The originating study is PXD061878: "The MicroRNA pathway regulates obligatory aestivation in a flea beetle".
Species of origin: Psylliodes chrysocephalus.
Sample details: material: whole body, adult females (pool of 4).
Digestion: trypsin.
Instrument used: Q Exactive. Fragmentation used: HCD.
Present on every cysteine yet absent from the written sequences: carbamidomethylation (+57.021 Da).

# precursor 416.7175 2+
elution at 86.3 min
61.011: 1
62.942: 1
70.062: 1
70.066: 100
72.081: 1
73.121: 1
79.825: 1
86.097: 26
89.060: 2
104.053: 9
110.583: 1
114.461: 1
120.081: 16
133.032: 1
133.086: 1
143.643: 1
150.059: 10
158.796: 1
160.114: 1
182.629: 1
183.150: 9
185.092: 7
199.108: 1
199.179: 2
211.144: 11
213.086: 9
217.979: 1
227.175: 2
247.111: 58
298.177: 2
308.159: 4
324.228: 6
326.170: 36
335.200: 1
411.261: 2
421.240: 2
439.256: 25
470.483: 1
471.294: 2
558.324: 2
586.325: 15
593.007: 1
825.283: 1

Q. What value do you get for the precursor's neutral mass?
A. In daltons, 831.420, from (m/z − 1.00728) × 2.

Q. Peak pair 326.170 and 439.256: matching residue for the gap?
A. The match is leucine or isoleucine (L/I): gap 113.086, residue mass 113.084.

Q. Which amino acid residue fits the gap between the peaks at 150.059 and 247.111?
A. The gap comes to 97.052. The residue that fits is proline (P), residue mass 97.053.

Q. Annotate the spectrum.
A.
70.07  Imm-P
86.10  Imm-L/I
104.05  Imm-M
120.08  Imm-F
150.06  y1
183.15  internal PI-CO
185.09  a2
199.18  internal IL-CO
211.14  internal PI
213.09  b2
227.18  internal IL
247.11  y2
298.18  a3
308.16  b3-H2O
324.23  internal PIL
326.17  b3
411.26  a4
421.24  b4-H2O
439.26  b4
471.29  internal PILF
586.33  b5

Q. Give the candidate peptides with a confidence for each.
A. DPILFPM - 95%

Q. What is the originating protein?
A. Catalase (PSYICH_LOCUS2664, A0A9P0CLA0), residues 164 to 170.

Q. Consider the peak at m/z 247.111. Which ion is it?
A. Assignment for m/z 247.111: y2, i.e. the last 2 residues (PM), charge 1+.

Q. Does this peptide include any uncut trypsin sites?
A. No site was missed.

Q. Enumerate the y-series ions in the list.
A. y1 and y2.